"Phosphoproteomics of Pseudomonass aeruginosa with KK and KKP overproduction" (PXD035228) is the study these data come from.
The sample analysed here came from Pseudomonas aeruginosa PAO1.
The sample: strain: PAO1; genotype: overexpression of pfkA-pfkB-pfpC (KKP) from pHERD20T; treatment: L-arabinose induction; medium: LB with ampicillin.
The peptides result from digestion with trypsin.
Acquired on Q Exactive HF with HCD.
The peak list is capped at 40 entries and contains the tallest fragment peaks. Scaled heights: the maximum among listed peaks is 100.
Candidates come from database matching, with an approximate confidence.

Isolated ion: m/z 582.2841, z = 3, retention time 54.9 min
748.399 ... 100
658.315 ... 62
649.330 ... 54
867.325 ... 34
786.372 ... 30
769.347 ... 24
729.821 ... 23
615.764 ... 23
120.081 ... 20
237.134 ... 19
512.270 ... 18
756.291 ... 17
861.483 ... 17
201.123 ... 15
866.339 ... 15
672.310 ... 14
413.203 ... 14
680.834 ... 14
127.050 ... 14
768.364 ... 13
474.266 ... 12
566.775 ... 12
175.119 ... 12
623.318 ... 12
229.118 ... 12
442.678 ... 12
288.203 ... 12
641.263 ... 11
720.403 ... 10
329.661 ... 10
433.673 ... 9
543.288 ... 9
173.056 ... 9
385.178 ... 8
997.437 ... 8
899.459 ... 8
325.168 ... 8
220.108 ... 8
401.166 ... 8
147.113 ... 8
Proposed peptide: VHPSVEVIQDS(+79.97)GELR
Confidence in the match: almost certain
PTMs: phosphorylation on S11 | Precursor mass error: +6.4 ppm | Backbone bonds with an ion: 9 of 14 | From protein: Large ribosomal subunit protein uL6 (rplF, Q9HWF0) | Precursor neutral mass: 1743.830 Da | Order not fixed by the main ion series: V1-H2, P3-E6, G12-E13
Fragment annotation: y1 at 175.119, internal-VE-CO at 201.123, internal-VE at 229.118, b2 at 237.134, y2 at 288.203, b6++ at 325.168, y6-H3PO4++ at 329.661, internal-PSVE at 413.203, y7-H2O++ at 433.673, y7++ at 442.678, y4 at 474.266, internal-PSVEV at 512.270, y5-H3PO4 at 543.288, y5 at 641.263, b6 at 649.330, y6-H3PO4 at 658.315, a7 at 720.403, b7 at 748.399, y6 at 756.291, y7-H3PO4 at 786.372, b8 at 861.483, y7-H2O at 866.339, y7-NH3 at 867.325, y8-H3PO4 at 899.459, y8 at 997.437